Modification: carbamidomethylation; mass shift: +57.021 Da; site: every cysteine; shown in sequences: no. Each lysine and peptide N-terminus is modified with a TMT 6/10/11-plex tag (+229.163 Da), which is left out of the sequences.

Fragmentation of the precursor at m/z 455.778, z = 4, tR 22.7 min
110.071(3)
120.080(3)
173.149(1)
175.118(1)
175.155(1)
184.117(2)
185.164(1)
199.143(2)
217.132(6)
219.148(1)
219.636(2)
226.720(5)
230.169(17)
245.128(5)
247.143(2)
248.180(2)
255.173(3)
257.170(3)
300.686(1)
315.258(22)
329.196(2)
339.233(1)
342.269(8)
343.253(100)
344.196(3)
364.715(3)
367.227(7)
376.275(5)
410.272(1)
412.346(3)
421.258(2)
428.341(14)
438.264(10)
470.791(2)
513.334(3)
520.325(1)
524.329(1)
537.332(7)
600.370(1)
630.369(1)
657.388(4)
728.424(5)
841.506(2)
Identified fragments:
- y1 +K, 376.275
- y2 +H, 513.334
- y2²⁺, 257.170
- y3 +S, 600.370
- y3²⁺, 300.686
- y4 +G, 657.388
- y4²⁺, 329.196
- y5 +A, 728.424
- y5²⁺, 364.715
- y6 +L, 841.506
- y6²⁺, 421.258
- y7²⁺ +V, 470.791
- y8²⁺ +V, 520.325
- b1 +H, 367.227
- b1²⁺, 184.117
- b2 +A, 438.264
- b2²⁺, 219.636
- b3 +V, 537.332
- a1, 339.233
- a2, 410.272
- internal VPF, 344.196
- imm. H, 110.071
- imm. F, 120.080
- cleaved tag, 230.169
Interpretation: HAVPFVVLAGSHK
Confidence in the match: firm
Mods: only the fixed ones | Elemental formula: C80[13C]8H140N20[15N]2O19 | Calculated mass: 1819.0874 Da | Precursor neutral mass: 1819.083 Da | Residues the ladder does not order: P4-F5

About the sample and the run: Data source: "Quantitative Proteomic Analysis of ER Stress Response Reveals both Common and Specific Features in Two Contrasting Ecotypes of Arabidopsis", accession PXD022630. Taxon: Arabidopsis thaliana. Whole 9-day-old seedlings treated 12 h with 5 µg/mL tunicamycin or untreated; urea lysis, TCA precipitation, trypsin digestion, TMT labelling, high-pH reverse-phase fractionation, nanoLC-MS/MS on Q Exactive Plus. The peptides come from proteins digested with trypsin. Fragmentation | HCD.